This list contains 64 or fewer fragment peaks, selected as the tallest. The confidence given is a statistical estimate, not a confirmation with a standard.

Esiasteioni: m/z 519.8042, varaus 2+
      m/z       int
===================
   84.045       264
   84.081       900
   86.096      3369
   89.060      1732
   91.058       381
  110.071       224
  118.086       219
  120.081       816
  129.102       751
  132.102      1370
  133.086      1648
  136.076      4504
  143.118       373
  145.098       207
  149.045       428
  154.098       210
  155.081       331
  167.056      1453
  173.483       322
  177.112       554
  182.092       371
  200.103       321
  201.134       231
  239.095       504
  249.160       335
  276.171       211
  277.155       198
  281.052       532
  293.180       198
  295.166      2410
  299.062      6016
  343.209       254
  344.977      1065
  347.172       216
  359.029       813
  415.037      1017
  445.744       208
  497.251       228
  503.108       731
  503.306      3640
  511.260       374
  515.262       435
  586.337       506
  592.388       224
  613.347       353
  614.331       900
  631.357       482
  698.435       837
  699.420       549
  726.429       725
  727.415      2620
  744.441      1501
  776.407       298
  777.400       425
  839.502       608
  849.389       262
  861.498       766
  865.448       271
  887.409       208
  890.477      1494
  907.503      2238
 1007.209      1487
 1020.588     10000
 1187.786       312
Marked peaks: 132.102 (y1) | 295.166 (y2) | 839.502 (y7) | 200.103 (b2) | 347.172 (b3) | 631.357 (b6) | 744.441 (b7) | 907.503 (b8) | 277.155 (y2-18) | 182.092 (b2-18) | 515.262 (b5-17) | 613.347 (b6-18) | 614.331 (b6-17) | 726.429 (b7-18) | 727.415 (b7-17) | 890.477 (b8-17) | 445.744 (b8-17^2+) | 84.045 (Q-17 immonium) | 84.081 (K-17 immonium) | 86.096 (L/I immonium) | 120.081 (F immonium) | 136.076 (Y immonium)
Peptide matches:
#1 QAFKGVIYL (0.99)
Modified residues: none
Calculated mass: 1037.5910 Da
Cleavages seen: 5 of 8
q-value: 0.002
Protein match: Multiple C2 and transmembrane domain-containing protein 2 (MCTP2, Q6DN12)
Species: Homo sapiens
Measured neutral mass: 1037.594 Da

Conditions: Species sampled: Homo sapiens. No protease was added before measurement. Spectrometer: Orbitrap Fusion.